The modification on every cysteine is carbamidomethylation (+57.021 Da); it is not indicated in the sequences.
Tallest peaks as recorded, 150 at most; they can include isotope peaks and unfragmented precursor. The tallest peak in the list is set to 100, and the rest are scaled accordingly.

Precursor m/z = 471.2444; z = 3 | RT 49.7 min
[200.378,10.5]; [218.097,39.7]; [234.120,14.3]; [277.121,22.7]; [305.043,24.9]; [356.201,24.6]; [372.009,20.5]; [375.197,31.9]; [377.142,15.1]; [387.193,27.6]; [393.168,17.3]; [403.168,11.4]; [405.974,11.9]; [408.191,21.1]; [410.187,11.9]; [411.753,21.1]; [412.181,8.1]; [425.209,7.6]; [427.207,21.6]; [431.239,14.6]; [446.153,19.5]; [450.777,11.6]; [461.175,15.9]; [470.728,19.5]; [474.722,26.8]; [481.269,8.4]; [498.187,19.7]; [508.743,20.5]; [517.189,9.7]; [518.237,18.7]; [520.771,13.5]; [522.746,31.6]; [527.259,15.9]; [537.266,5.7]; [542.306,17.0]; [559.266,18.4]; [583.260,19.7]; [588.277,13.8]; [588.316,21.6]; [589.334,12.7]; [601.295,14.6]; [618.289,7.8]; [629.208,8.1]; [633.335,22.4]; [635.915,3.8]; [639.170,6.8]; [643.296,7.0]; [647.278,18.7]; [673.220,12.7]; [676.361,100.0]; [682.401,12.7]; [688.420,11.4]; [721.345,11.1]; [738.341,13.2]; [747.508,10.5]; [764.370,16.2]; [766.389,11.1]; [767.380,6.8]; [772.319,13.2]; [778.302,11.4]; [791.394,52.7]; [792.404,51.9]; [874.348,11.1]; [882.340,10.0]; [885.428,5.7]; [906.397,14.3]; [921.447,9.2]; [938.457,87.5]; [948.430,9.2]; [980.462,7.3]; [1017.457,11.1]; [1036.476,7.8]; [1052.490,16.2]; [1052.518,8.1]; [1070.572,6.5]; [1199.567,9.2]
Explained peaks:
* 589.334 = y(5)
* 676.361 = y(6)
* 791.394 = y(7)
* 938.457 = y(8)
* 1052.490 = y(9)
* 1199.567 = y(10)
* 387.193 = y(7)-H2O++
* 921.447 = y(8)-NH3
* 518.237 = y(9)-NH3++
* 377.142 = internal NFD
* 446.153 = internal DSEN
* 792.404 = y(7) M+1
Top candidate: VLFNFDSENAKK
Confidence: 99%
Modifications: none
Molecular formula: C64H98N16O20
Intensity explained: 31%
Bond coverage: 6 of 11
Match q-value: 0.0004
Source protein: TonB-dependent receptor (Fjoh_0545, A5FMJ2)
Protein positions: 758-769
Taxon: Flavobacterium johnsoniae
Precursor neutral mass: 1410.711 Da

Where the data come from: Biological source: Flavobacterium johnsoniae. Enzyme: trypsin. Instrument = timsTOF Pro.